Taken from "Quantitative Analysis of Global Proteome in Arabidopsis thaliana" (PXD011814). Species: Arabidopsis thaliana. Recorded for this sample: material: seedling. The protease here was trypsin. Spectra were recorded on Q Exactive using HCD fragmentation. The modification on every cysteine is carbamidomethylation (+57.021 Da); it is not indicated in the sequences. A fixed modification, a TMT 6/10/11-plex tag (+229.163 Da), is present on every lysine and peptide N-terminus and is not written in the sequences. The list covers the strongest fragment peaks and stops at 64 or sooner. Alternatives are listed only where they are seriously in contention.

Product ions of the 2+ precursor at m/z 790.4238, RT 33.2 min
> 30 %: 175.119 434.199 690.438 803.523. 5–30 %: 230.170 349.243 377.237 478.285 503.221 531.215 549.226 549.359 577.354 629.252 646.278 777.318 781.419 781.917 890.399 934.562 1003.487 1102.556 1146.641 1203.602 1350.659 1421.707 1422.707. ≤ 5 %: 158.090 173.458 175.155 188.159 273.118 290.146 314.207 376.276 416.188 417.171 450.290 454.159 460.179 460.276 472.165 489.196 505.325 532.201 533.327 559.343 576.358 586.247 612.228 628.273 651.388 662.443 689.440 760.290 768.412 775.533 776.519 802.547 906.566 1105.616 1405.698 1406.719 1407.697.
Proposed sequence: FTVLLMPN[Deamidated]GSDR
Assignment confidence: confident
PTMs: deamidation on N8; Elemental formula: C67[13C]4H115N16[15N]O21S; Calculated monoisotopic mass: 1578.8279 Da; Precursor mass error: +3.3 ppm; Cleavages seen: 10 of 11; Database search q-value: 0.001; Source protein: ERBB-3 BINDING PROTEIN 1 (EBP1, Q96327); Neutral mass: 1578.833 Da; Residues whose order the peaks leave open: G9-S10
Annotated peaks:
y1 175.119
y2 290.146
y4 434.199
y5 549.226
y6 646.278
y7 777.318
y8 890.399
y9 1003.487
y10 1102.556
y11 1203.602
b1 377.237
b2 478.285
b3 577.354
b4 690.438
b5 803.523
b6 934.562
b8 1146.641
y1-NH3 158.090
y2-NH3 273.118
y4-H2O 416.188
y4-NH3 417.171
y5-H2O 531.215
y5-NH3 532.201
y6-H2O 628.273
y6-NH3 629.252
y7-NH3 760.290
b2-H2O 460.276
b3-H2O 559.343
a1 349.243
a2 450.290
a3 549.359
a4 662.443
a6 906.566
parent-H2O 2+ 781.419
internal TVL 314.207
internal PN[Deamidated]GSD 472.165
tag ion 230.170
parent-H2O 2+ isotope 781.917